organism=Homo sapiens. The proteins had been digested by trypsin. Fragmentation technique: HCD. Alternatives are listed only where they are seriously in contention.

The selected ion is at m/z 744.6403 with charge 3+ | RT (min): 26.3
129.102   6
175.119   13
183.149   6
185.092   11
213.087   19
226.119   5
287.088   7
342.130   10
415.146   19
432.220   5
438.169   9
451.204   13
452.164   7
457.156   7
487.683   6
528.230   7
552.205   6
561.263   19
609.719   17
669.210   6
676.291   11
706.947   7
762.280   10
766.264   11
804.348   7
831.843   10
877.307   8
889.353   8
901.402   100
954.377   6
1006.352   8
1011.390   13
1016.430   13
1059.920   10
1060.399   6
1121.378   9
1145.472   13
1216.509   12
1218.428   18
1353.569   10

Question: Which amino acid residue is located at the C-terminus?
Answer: Arginine, i.e. R.

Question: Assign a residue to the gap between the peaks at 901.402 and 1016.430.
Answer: The separation is 115.028, consistent with aspartate (D) at residue mass 115.027.

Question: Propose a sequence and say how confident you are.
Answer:
* IPDEN(+0.98)GHDHAEDPQDEQER: 99%

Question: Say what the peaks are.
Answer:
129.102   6 none
175.119   13 y_1
183.149   6 a_2
185.092   11 int(PD-CO)
213.087   19 int(PD)
226.119   5 int(PQ)
287.088   7 none
342.130   10 int(PDE)
415.146   19 none
432.220   5 y_3
438.169   9 none
451.204   13 y_7++
452.164   7 none
457.156   7 int(PDEN(+0.98))
487.683   6 none
528.230   7 none
552.205   6 none
561.263   19 y_4
609.719   17 none
669.210   6 none
676.291   11 y_5
706.947   7 y_18+++
762.280   10 none
766.264   11 none
804.348   7 y_6
831.843   10 y_14++
877.307   8 none
889.353   8 y_15++
901.402   100 y_7
954.377   6 none
1006.352   8 none
1011.390   13 y_17++
1016.430   13 y_8
1059.920   10 y_18++
1060.399   6 none
1121.378   9 none
1145.472   13 y_9
1216.509   12 none
1218.428   18 none
1353.569   10 y_11